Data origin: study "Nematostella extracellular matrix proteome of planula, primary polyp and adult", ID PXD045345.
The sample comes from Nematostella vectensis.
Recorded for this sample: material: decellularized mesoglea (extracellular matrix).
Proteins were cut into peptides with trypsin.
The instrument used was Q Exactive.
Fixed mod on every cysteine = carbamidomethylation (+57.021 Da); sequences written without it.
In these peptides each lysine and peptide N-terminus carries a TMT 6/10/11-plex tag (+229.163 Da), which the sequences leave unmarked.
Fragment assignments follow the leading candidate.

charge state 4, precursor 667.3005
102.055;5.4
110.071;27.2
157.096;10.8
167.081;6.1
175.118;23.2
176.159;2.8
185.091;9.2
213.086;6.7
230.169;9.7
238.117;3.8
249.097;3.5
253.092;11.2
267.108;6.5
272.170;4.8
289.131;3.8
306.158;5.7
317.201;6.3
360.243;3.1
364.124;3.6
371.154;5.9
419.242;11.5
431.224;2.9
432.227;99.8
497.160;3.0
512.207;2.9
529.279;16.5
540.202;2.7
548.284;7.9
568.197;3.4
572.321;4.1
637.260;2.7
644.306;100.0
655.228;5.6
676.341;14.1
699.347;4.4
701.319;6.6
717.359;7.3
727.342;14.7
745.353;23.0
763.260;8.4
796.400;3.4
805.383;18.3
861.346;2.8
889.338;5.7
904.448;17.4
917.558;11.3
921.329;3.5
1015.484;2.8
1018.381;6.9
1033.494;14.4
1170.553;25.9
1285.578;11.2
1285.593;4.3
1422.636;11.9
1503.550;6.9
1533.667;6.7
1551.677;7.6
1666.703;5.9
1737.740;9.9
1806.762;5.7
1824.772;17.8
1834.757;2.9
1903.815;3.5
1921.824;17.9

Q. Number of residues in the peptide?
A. A total of 21 residues.

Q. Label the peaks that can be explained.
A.
ion	m/z
y1	175.118
y2	306.158
y3	419.242
y4	548.284
y5	676.341
y6	805.383
y7	904.448
y8	1033.494
y9	1170.553
y10	1285.578
y11	1422.636
y12	1551.677
y13	1666.703
y14	1737.740
y15	1824.772
y16	1921.824
b1	317.201
b2	432.227
b3	529.279
b4	644.306
b5	745.353
y2-NH3	289.131
y8-H2O	1015.484
y12-H2O	1533.667
y15-H2O	1806.762
y16-H2O	1903.815
b5-H2O	727.342
a5	717.359
internal-PS-CO	157.096
internal-PS-H2O	167.081
internal-PS	185.091
internal-DP	213.086
internal-EH-H2O	249.097
internal-HD	253.092
internal-EH	267.108
internal-PSAD	371.154
internal-DEHD	497.160
immonium E	102.055
immonium H	110.071
intact tag	230.169

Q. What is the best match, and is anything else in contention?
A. SDPDTPSADEHDHEVEQELMR
Chance of being right: 99%

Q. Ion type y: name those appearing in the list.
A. y1, y2, y3, y4, y5, y6, y7, y8, y9, y10, y11, y12, y13, y14, y15 and y16.